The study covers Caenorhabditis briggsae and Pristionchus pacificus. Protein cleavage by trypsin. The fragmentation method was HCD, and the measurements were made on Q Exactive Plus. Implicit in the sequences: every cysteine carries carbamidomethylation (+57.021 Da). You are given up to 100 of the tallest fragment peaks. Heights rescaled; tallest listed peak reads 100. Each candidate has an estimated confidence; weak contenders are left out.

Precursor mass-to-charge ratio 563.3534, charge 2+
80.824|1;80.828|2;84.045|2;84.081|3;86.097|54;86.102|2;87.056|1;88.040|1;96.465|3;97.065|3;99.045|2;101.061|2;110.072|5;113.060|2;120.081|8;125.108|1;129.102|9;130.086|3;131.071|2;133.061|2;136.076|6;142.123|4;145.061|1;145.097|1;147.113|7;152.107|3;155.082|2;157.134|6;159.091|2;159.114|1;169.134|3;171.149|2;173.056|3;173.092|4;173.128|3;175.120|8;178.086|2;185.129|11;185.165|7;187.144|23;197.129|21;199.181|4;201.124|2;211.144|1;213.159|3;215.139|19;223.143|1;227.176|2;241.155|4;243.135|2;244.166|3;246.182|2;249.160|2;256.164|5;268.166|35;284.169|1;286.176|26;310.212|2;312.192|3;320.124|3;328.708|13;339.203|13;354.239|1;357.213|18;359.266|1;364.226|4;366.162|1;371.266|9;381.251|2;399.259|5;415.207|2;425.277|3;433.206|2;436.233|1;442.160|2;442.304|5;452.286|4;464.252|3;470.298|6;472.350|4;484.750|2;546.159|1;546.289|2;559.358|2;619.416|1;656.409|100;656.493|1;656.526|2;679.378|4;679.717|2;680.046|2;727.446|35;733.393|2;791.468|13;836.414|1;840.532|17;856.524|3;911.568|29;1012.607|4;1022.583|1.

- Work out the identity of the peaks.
  175.120 -> y1+, 559.358 -> y5+, 656.409 -> y6+, 328.708 -> y6++, 727.446 -> y7+, 364.226 -> y7++, 840.532 -> y8+, 911.568 -> y9+, 1012.607 -> y10+, 215.139 -> b2+, 286.176 -> b3+, 399.259 -> b4+, 470.298 -> b5+, 197.129 -> b2-H2O+, 268.166 -> b3-H2O+, 381.251 -> b4-H2O+, 452.286 -> b5-H2O+, 187.144 -> a2+, 371.266 -> a4+, 442.304 -> a5+, 145.097 -> internal TA-CO, 155.082 -> internal PG, 157.134 -> internal AL-CO, 173.092 -> internal TA, 185.129 -> internal AL, 199.181 -> internal LI-CO, 227.176 -> internal LI, 256.164 -> internal ALA, 339.203 -> internal LAPG, 357.213 -> internal TALA, 86.097 -> immonium L/I

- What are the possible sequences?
  LTALAPGTLIR, secure